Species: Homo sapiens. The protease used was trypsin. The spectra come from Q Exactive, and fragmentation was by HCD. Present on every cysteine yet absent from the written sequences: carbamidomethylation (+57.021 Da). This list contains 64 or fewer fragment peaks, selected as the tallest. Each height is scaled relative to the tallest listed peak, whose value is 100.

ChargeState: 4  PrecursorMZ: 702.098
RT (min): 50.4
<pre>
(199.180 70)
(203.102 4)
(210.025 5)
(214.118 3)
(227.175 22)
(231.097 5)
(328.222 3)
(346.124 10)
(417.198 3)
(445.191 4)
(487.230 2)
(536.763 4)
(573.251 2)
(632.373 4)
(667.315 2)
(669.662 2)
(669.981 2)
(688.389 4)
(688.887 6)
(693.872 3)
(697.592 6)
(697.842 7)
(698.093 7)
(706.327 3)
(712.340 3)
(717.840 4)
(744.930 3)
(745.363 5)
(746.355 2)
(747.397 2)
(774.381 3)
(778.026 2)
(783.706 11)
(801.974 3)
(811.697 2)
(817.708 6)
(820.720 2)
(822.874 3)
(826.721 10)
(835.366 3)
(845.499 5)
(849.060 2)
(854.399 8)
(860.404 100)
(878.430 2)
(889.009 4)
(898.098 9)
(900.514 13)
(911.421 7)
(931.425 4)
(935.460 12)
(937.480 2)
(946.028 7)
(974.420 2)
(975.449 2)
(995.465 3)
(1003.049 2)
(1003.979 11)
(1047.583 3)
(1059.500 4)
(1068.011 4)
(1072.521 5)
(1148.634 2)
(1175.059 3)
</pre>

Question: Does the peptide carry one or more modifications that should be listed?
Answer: Nope.

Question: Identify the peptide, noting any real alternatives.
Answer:
1. LITEDVQGKNCLTNFHGMDLTRDK, probability 99%

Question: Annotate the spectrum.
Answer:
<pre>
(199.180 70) a2
(203.102 4) int. TE-CO
(210.025 5) ?
(214.118 3) ?
(227.175 22) b2
(231.097 5) int. TE
(328.222 3) b3
(346.124 10) int. TED
(417.198 3) ?
(445.191 4) int. TEDV
(487.230 2) ?
(536.763 4) y9++
(573.251 2) ?
(632.373 4) y5
(667.315 2) y11++
(669.662 2) y17+++
(669.981 2) ?
(688.389 4) ?
(688.887 6) ?
(693.872 3) ?
(697.592 6) precursor-H2O++++
(697.842 7) precursor-NH3++++
(698.093 7) precursor-NH3++++ isotope
(706.327 3) ?
(712.340 3) y18+++
(717.840 4) y12++
(744.930 3) ?
(745.363 5) y19+++
(746.355 2) ?
(747.397 2) y6
(774.381 3) y13++
(778.026 2) ?
(783.706 11) y20+++
(801.974 3) ?
(811.697 2) ?
(817.708 6) ?
(820.720 2) ?
(822.874 3) ?
(826.721 10) y21+++
(835.366 3) ?
(845.499 5) ?
(849.060 2) ?
(854.399 8) y14++
(860.404 100) y22+++
(878.430 2) y7
(889.009 4) ?
(898.098 9) y23+++
(900.514 13) ?
(911.421 7) y15++
(931.425 4) ?
(935.460 12) y8
(937.480 2) ?
(946.028 7) ?
(974.420 2) ?
(975.449 2) ?
(995.465 3) y17-NH3++
(1003.049 2) ?
(1003.979 11) y17++
(1047.583 3) ?
(1059.500 4) y18-NH3++
(1068.011 4) y18++
(1072.521 5) y9
(1148.634 2) ?
(1175.059 3) y20++
</pre>